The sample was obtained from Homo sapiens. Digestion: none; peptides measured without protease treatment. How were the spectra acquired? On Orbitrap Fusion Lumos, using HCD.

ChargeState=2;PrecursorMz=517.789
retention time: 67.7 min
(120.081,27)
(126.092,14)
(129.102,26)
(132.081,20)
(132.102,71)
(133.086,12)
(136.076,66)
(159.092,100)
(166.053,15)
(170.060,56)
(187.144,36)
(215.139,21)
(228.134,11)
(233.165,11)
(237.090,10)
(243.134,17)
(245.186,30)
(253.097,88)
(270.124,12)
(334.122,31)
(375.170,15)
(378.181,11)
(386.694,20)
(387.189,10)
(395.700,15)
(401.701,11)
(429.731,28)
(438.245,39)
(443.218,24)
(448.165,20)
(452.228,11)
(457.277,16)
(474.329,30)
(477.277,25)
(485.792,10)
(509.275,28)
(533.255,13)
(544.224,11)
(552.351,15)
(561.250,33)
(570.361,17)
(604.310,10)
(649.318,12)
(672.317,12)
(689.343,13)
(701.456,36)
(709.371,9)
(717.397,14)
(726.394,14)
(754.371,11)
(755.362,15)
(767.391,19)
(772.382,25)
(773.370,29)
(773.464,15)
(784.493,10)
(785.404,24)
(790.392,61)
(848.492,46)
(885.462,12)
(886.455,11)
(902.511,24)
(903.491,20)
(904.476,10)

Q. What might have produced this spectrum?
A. WM(+15.99)NIKTIL (near certain, 99%)

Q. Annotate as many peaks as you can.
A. {"Imm-W": 159.092, "y1": 132.102, "b6": 790.392, "y7": 848.492, "y6": 701.456, "internal-TI-CO": 187.144, "b4": 561.250, "b2": 334.122, "y4": 474.329, "y2": 245.186, "b6-NH3": 773.370, "parent-NH3++": 509.275, "b6-H2O": 772.382, "internal-TI": 215.139, "b6-H2O++": 386.694, "b3": 448.165, "internal-NIKT": 457.277, "internal-M(+15.99)NI": 375.170, "b6++": 395.700, "b6-CH4SO": 726.394, "a4": 533.255, "b5": 689.343, "b7-H2O": 885.462, "b5-NH3": 672.317, "b2-CH4SO": 270.124, "internal-NI": 228.134, "b4-NH3": 544.224, "b7-NH3": 886.455, "b6-NH3++": 387.189, "y7-CH4SO": 784.493, "parent-CH4SO++": 485.792}

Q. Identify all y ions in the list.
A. y1, y2, y4, y6 and y7.

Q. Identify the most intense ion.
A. At m/z 159.092: Imm-W, corresponding to the immonium ion of tryptophan.